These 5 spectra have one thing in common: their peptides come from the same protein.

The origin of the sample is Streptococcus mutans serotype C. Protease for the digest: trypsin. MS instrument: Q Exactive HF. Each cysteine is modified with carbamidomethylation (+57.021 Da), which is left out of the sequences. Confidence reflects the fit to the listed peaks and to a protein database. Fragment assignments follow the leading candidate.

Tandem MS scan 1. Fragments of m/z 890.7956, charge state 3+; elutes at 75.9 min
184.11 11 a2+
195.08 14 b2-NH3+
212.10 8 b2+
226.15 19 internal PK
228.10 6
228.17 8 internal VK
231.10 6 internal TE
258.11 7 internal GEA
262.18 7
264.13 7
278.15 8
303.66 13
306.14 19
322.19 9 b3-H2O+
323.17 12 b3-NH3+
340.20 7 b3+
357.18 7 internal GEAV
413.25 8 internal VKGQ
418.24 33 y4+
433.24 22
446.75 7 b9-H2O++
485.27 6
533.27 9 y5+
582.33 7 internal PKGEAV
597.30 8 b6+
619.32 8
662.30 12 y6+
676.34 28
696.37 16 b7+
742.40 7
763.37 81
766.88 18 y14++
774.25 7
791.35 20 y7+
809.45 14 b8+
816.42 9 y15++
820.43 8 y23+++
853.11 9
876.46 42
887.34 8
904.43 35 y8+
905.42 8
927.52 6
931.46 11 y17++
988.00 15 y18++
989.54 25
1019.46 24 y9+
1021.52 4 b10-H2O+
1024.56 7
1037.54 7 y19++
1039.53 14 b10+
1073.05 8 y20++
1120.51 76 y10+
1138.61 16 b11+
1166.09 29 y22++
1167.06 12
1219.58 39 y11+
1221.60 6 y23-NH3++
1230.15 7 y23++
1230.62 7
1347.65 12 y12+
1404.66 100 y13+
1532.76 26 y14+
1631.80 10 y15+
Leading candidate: NPKGEAVITEVKGQVTDIEEDAATR, 90%

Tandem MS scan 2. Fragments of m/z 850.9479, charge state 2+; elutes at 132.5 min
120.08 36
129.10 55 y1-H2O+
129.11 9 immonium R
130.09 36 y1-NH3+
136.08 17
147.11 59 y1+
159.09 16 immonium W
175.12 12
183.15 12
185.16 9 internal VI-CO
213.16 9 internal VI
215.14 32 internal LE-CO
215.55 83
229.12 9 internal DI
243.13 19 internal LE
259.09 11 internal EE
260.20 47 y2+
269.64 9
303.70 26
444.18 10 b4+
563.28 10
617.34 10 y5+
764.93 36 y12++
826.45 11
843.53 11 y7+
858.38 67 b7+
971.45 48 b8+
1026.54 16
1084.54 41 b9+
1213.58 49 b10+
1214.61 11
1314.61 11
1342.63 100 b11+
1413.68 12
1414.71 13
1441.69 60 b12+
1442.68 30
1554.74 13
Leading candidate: GDDRIWDILEEVIK, 99%

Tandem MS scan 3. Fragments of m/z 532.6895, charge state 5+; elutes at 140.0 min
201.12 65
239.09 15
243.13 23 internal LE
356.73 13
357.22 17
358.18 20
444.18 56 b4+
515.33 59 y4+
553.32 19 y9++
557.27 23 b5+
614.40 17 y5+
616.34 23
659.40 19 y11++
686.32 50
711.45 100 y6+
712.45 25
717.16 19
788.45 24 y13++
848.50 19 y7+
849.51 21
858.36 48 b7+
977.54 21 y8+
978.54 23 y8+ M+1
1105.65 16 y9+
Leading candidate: GDDRIWDILEEVIKEHPVLLNR, 99%

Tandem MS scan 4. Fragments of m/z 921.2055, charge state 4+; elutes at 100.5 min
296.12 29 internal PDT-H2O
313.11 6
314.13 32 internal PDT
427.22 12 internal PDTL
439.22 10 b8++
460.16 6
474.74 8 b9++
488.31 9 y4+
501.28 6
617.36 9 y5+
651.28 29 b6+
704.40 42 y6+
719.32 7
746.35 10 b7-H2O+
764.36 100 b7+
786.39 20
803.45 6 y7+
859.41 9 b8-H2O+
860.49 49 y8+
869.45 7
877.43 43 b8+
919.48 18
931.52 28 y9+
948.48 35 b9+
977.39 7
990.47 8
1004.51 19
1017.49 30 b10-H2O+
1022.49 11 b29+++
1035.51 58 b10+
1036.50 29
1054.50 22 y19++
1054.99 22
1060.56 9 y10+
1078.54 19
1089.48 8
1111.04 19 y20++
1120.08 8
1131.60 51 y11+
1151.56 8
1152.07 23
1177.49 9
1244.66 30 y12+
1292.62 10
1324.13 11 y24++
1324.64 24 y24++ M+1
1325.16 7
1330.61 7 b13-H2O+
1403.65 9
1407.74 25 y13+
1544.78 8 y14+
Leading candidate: HPETGEIIASPDTLITEDM(ox)AHYIAEAGVSEVTIR, 99%

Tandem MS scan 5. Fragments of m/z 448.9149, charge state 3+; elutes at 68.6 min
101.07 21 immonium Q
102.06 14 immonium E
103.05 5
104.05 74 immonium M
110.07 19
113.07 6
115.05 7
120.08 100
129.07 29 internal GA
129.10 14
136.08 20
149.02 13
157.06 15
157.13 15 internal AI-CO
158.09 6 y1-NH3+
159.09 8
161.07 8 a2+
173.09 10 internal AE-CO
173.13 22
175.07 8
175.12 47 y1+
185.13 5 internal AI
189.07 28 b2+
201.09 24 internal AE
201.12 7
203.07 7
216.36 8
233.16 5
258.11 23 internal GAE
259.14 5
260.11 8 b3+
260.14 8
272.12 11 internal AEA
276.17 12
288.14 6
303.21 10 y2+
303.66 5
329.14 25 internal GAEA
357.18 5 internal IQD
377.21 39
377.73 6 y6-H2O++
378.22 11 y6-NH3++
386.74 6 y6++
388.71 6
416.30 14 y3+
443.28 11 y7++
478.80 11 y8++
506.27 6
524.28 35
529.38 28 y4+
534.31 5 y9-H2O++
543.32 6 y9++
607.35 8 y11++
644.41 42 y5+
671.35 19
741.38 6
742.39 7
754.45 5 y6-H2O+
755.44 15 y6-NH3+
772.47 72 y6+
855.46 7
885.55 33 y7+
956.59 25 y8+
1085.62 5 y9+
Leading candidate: MGAEAIQDLLKR, 99%

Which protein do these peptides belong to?
DNA-directed RNA polymerase subunit beta' (rpoC, Q8DS47).

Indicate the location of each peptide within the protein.
MGAEAIQDLLKR (171-182), GDDRIWDILEEVIK (394-407), GDDRIWDILEEVIKEHPVLLNR (394-415), HPETGEIIASPDTLITEDMAHYIAEAGVSEVTIR (855-888), NPKGEAVITEVKGQVTDIEEDAATR (966-990).

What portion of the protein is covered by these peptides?
That is 93 of 1209 residues, so 8%.